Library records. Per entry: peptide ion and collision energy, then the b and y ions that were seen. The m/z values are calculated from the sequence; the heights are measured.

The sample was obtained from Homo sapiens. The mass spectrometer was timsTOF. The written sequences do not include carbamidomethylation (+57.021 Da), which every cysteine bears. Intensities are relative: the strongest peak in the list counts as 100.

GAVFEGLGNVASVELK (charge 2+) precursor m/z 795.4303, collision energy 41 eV
```text
488.31 77 [y4]
561.27 78 [b6]
575.34 10 [y5]
646.38 68 [y6]
674.35 61 [b7]
859.49 77 [y8]
916.51 81 [y9]
1029.59 68 [y10]
1086.62 100 [y11]
1215.66 27 [y12]
```

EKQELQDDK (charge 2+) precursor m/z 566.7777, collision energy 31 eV
```text
262.14 59 [y2]
386.20 60 [b3]
505.23 36 [y4]
618.31 36 [y5]
747.35 100 [y6]
871.42 45 [b7]
875.41 58 [y7]
1003.51 57 [y8]
```

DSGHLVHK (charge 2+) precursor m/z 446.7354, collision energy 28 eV
```text
383.24 85 [y3]
397.15 20 [b4]
496.32 85 [y4]
510.23 100 [b5]
609.30 51 [b6]
633.38 26 [y5]
690.40 46 [y6]
746.36 48 [b7]
```

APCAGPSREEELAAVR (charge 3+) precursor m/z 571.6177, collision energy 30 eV
```text
329.13 34 [b3]
345.22 30 [y3]
400.16 32 [b4]
416.26 23 [y4]
580.31 33 [y10^2]
628.83 48 [y11^2]
657.34 66 [y12^2]
658.39 44 [y6]
684.81 45 [b13^2]
692.86 64 [y13^2]
772.88 100 [y14^2]
787.43 39 [y7]
821.40 21 [y15^2]
916.47 26 [y8]
```

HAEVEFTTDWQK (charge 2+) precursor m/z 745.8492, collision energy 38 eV
```text
209.10 42 [b2]
275.17 42 [y2]
338.15 34 [b3]
437.21 63 [b4]
461.25 29 [y3]
566.26 38 [b5]
576.28 26 [y4]
677.33 25 [y5]
713.33 50 [b6]
778.37 37 [y6]
814.37 22 [b7]
915.42 6 [b8]
925.44 32 [y7]
1030.45 35 [b9]
1054.48 47 [y8]
1153.55 6 [y9]
1216.53 24 [b10]
1282.59 100 [y10]
1344.59 48 [b11]
1353.63 37 [y11]
```

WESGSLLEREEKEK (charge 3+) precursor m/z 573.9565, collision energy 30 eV
```text
530.79 45 [y8^2]
533.29 55 [y4]
587.33 47 [y9^2]
630.84 60 [y10^2]
659.35 45 [y11^2]
702.87 75 [y12^2]
767.39 100 [y13^2]
787.38 49 [b13^2]
818.44 25 [y6]
947.48 62 [y7]
1060.56 38 [y8]
```

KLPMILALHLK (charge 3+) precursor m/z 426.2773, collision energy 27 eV
```text
339.24 72 [b3]
397.26 68 [y3]
470.28 80 [b4]
510.34 60 [y4]
581.38 100 [y5]
583.36 44 [b5]
694.46 51 [y6]
696.45 51 [b6]
807.55 47 [y7]
880.57 62 [b8]
```

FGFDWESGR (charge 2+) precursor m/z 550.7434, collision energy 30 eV
```text
448.22 58 [y4]
634.29 61 [y5]
749.32 100 [y6]
896.39 25 [y7]
953.41 54 [y8]
```

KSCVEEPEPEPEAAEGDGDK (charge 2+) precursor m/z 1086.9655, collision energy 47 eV
```text
491.21 100 [y5]
733.32 73 [b6]
830.37 27 [b7]
959.41 67 [b8]
1117.46 38 [y11]
1214.52 29 [y12]
1411.60 40 [b12]
1440.61 14 [y14]
```

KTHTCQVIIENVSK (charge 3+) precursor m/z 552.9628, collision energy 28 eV
```text
333.21 34 [y3]
367.21 50 [b3]
378.68 59 [b6^2]
401.74 34 [y7^2]
428.21 45 [b7^2]
447.26 37 [y4]
468.26 50 [b4]
484.75 44 [b8^2]
541.29 48 [b9^2]
576.30 100 [y5]
605.82 46 [b10^2]
662.84 51 [b11^2]
689.38 79 [y6]
756.35 44 [b6]
764.89 25 [y13^2]
802.47 38 [y7]
855.41 25 [b7]
901.54 65 [y8]
968.50 33 [b8]
```

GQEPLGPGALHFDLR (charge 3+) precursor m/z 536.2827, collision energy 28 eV
```text
288.20 59 [y2]
315.13 61 [b3]
436.24 60 [y7^2]
464.75 55 [y8^2]
513.28 100 [y9^2]
541.79 81 [y10^2]
550.30 49 [y4]
646.86 66 [y12^2]
660.32 52 [b13^2]
687.36 93 [y5]
736.36 43 [b8]
807.40 69 [b9]
1082.57 77 [y10]
```

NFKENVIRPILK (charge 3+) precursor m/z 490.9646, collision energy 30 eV
```text
260.20 100 [y2]
390.21 65 [b3]
470.33 79 [y4]
541.34 45 [y9^2]
549.81 34 [b9^2]
605.39 98 [y10^2]
606.35 50 [b10^2]
626.43 66 [y5]
678.92 44 [y11^2]
739.52 50 [y6]
838.59 22 [y7]
952.63 49 [y8]
1081.67 8 [y9]
```

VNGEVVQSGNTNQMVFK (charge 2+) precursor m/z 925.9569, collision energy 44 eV
```text
294.18 8 [y2]
652.35 38 [y5]
867.44 60 [y7]
870.43 81 [b9]
1038.50 40 [y9]
1125.54 100 [y10]
1253.59 19 [y11]
1352.66 38 [y12]
```

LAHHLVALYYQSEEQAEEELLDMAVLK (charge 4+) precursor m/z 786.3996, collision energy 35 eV
```text
428.26 65 [b8^2]
430.30 57 [y4]
509.80 100 [b9^2]
561.34 31 [y5]
655.36 65 [b11^2]
671.40 16 [b6]
676.37 45 [y6]
742.44 52 [b7]
789.45 60 [y7]
902.54 21 [y8]
927.46 36 [b16^2]
991.98 48 [b17^2]
1018.58 37 [b9]
1031.58 35 [y9]
1056.51 65 [b18^2]
1121.03 65 [b19^2]
1181.65 20 [b10]
1309.71 38 [b11]
```